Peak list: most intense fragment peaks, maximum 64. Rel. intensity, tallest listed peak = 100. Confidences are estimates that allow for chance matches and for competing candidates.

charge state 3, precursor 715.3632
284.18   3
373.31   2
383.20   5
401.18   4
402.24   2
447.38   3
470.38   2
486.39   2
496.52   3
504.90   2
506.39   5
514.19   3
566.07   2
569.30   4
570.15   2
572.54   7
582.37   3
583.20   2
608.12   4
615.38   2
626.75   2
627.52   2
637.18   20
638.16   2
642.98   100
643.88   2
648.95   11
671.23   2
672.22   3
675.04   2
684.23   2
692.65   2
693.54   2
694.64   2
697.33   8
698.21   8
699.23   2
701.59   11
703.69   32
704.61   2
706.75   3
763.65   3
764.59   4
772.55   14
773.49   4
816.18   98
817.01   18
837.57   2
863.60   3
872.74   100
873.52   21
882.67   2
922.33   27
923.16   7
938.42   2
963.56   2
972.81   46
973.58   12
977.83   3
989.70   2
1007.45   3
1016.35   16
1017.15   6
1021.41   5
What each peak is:
772.55,y12^2+
816.18,y13^2+
872.74,y14^2+
922.33,y15^2+
972.81,y16^2+
648.95,y16^3+
1016.35,y17^2+
401.18,b4
514.19,b5
284.18,b3-18
383.20,b4-18
Peptide call: ISTVISQYDEDVKYDLQK
Probability correct: 0.99
Theoretical neutral mass: 2143.0685 Da
Precursor mass error: -0.3 ppm
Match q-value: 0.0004
Protein's organism: Butyrivibrio fibrisolvens
Neutral mass: 2143.068 Da
Residues the ladder does not order: Q7-K18

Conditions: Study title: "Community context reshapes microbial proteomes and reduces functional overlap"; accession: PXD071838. Seven gut bacterial species were grown in YCFA medium with wheat straw fiber or fructose as single cultures, pairwise cultures and four-member consortia to test how community partners reshape each species' proteome. Cell pellets and culture supernatants were profiled by GeLC-MS/MS or fractionated shotgun proteomics. The sample was digested using trypsin. Spectra were acquired by CID fragmentation. Expect fragment mass errors of up to 0.5 m/z.